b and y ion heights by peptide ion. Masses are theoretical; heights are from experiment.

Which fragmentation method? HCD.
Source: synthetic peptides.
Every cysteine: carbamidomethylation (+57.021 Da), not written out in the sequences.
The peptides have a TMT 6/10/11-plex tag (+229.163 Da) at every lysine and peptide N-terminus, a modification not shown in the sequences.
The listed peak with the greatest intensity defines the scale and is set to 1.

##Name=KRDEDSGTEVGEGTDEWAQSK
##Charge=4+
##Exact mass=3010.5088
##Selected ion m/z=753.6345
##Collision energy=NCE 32
1211.082|0.090 (b18++)
1175.564|0.110 (b17++)
1102.626|0.050 (b5)
1092.552|0.030 (y7)
1082.524|1.000 (b16++)
1018.003|0.620 (b15++)
977.525|0.040 (y6)
960.489|0.110 (b14++)
909.965|0.170 (b13++)
881.455|0.380 (b12++)
858.556|0.040 (b3)
848.483|0.170 (y5)
816.933|0.210 (b11++)
807.724|0.080 (b18+++)
788.423|0.330 (b10++)
784.045|0.110 (b17+++)
738.888|0.370 (b9++)
722.018|0.330 (b16+++)
679.004|0.350 (b15+++)
674.367|0.030 (b8++)
662.403|0.710 (y4)
640.662|0.040 (b14+++)
623.843|0.010 (b7++)
606.979|0.080 (b13+++)
595.333|0.010 (b6++)
591.366|0.840 (y3)
587.972|0.080 (b12+++)
551.816|0.150 (b5++)
544.958|0.050 (b11+++)
525.951|0.030 (b10+++)
494.303|0.020 (b4++)
492.928|0.040 (b9+++)
463.308|0.860 (y2)
429.782|0.040 (b3++)
424.745|0.030 (y5++)
416.231|0.050 (b7+++)
376.276|0.360 (y1)
331.705|0.010 (y4++)
296.187|0.050 (y3++)
232.158|0.020 (y2++)

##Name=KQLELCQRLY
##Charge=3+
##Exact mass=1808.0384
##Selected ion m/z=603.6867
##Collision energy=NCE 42
1230.728|0.010 (b6)
1222.625|0.090 (y9)
1094.566|0.080 (y8)
981.482|0.100 (y7)
957.613|0.060 (b4)
852.440|0.190 (y6)
739.356|0.110 (y5)
715.487|0.030 (b2)
679.897|0.170 (b7++)
615.868|0.200 (b6++)
587.428|0.080 (b1)
579.325|0.070 (y4)
535.852|0.420 (b5++)
479.310|1.000 (b4++)
451.266|0.070 (y3)
414.789|0.250 (b3++)
358.247|0.410 (b2++)
295.165|0.060 (y2)
294.218|0.230 (b1++)
182.081|0.120 (y1)

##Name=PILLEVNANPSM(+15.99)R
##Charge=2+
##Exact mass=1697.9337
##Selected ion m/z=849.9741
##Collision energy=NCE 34
1259.641|0.070 (y11)
1193.709|0.340 (b9)
1146.557|0.080 (y10)
1079.666|0.220 (b8)
1033.473|0.100 (y9)
1008.629|0.220 (b7)
904.431|0.100 (y8)
894.586|0.370 (b6)
805.362|0.040 (y7)
795.518|0.780 (b5)
691.319|0.040 (y6)
666.475|0.570 (b4)
620.282|0.050 (y5)
553.391|0.960 (b3)
506.239|0.130 (y4)
440.307|1.000 (b2)
327.223|0.060 (b1)
175.119|0.430 (y1)

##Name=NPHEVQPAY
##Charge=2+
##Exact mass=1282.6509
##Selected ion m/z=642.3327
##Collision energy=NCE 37
934.494|0.240 (b6)
806.436|0.330 (b5)
707.367|0.570 (b4)
578.325|0.260 (b3)
516.277|0.030 (b7++)
467.751|0.300 (b6++)
441.266|0.090 (b2)
403.722|0.310 (b5++)
354.187|1.000 (b4++)
350.171|0.250 (y3)
344.213|0.300 (b1)
253.118|0.130 (y2)
182.081|0.070 (y1)

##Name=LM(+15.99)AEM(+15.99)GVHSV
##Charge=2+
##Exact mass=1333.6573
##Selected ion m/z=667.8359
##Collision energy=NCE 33
993.495|0.390 (b7)
894.426|0.170 (b6)
845.382|0.010 (y8)
837.405|0.030 (b5)
690.369|0.160 (b4)
645.302|0.050 (y6)
609.296|0.350 (b9++)
565.780|0.720 (b8++)
561.327|0.070 (b3)
498.267|0.060 (y5)
490.290|0.050 (b2)
441.246|0.030 (y4)
343.254|0.110 (b1)
342.177|1.000 (y3)
205.118|0.060 (y2)

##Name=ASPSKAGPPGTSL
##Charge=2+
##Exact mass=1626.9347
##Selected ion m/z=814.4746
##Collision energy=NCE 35
1327.742|0.230 (y12)
1308.768|0.020 (b10)
1240.710|0.330 (y11)
1143.657|0.040 (y10)
1057.641|0.430 (b7)
1056.625|0.110 (y9)
1000.619|0.240 (b6)
929.582|0.160 (b5)
748.927|0.320 (b12++)
705.411|0.490 (b11++)
699.367|0.030 (y8)
664.375|0.030 (y12++)
654.887|0.390 (b10++)
628.330|0.130 (y7)
626.377|0.040 (b9++)
620.859|0.060 (y11++)
577.850|0.350 (b8++)
572.324|0.160 (b4)
571.309|0.690 (y6)
529.324|1.000 (b7++)
528.816|0.070 (y9++)
500.813|0.260 (b6++)
474.256|0.150 (y5)
388.239|0.400 (b2)
301.207|0.370 (b1)
219.134|0.030 (y2)

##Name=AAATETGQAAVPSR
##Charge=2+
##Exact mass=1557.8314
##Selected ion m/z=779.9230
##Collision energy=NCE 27
1258.639|0.190 (y13)
1200.642|0.400 (b11)
1187.601|0.130 (y12)
1116.564|0.210 (y11)
1101.574|0.160 (b10)
1030.537|0.070 (b9)
1015.517|0.080 (y10)
959.500|0.080 (b8)
886.474|0.300 (y9)
831.441|0.050 (b7)
785.426|0.180 (y8)
774.419|0.160 (b6)
673.372|0.340 (b5)
600.346|0.060 (y6)
544.329|0.210 (b4)
529.309|0.100 (y5)
458.272|0.130 (y4)
443.282|0.460 (b3)
372.244|0.470 (b2)
359.204|1.000 (y3)
301.207|0.570 (b1)
262.151|0.020 (y2)
175.119|0.220 (y1)

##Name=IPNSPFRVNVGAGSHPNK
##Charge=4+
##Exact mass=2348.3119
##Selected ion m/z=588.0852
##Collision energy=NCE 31
881.981|0.110 (b15++)
868.484|0.080 (y6)
813.452|0.420 (b14++)
769.936|0.150 (b13++)
741.425|0.050 (b12++)
705.906|0.070 (b11++)
677.396|0.030 (b10++)
669.696|0.170 (y17+++)
658.688|0.020 (b17+++)
654.865|0.020 (y11++)
641.382|0.040 (b4)
627.861|0.030 (b9++)
605.331|0.040 (y10++)
587.371|1.000 (y3)
554.350|0.030 (b3)
548.309|0.020 (y9++)
521.306|0.020 (b7++)
498.775|0.020 (y8++)
490.319|0.230 (y2)
470.264|0.010 (y7++)
434.746|0.010 (y6++)
376.276|0.220 (y1)
362.719|0.060 (y4++)
343.254|0.240 (b1)
294.189|0.540 (y3++)

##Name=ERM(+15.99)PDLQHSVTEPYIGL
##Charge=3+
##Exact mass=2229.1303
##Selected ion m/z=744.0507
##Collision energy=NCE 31
1115.573|0.036 (y10)
1050.025|0.048 (b16++)
1021.514|0.048 (b15++)
987.513|0.012 (b6)
964.972|0.738 (b14++)
883.441|0.119 (b13++)
874.429|0.071 (b5)
834.914|1.000 (b12++)
770.393|0.119 (b11++)
719.869|0.345 (b10++)
678.862|0.036 (y12++)
670.335|0.167 (b9++)
662.349|0.024 (b3)
626.819|0.095 (b8++)
622.320|0.024 (y11++)
562.324|0.131 (y5)
558.290|0.024 (y10++)
437.718|0.048 (b5++)
302.207|0.107 (y3)
189.123|0.119 (y2)
132.102|0.048 (y1)

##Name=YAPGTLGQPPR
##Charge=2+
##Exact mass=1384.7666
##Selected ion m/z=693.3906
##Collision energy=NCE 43
1017.557|0.100 (b8)
993.548|0.230 (y10)
922.510|0.520 (y9)
889.498|0.140 (b7)
832.477|0.080 (b6)
825.458|0.090 (y8)
768.436|0.040 (y7)
719.393|0.250 (b5)
667.389|0.070 (y6)
618.345|0.110 (b4)
554.305|0.320 (y5)
497.283|0.050 (y4)
464.271|0.670 (b2)
393.234|1.000 (b1)
369.224|0.510 (y3)
272.172|0.100 (y2)
175.119|0.240 (y1)

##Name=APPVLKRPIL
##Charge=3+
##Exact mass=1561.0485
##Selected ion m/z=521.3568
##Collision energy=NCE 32
1164.803|0.020 (y8)
968.682|0.010 (y6)
855.598|0.010 (y5)
707.465|0.060 (b5)
631.432|1.000 (y9++)
610.916|0.090 (b7++)
594.381|0.140 (b4)
582.905|0.070 (y8++)
534.379|0.020 (y7++)
532.865|0.240 (b6++)
498.340|0.050 (y4)
484.845|0.030 (y6++)
428.303|0.020 (y5++)
398.260|0.160 (b2)
342.239|0.180 (y3)
301.207|0.850 (b1)
245.186|0.020 (y2)
132.102|0.040 (y1)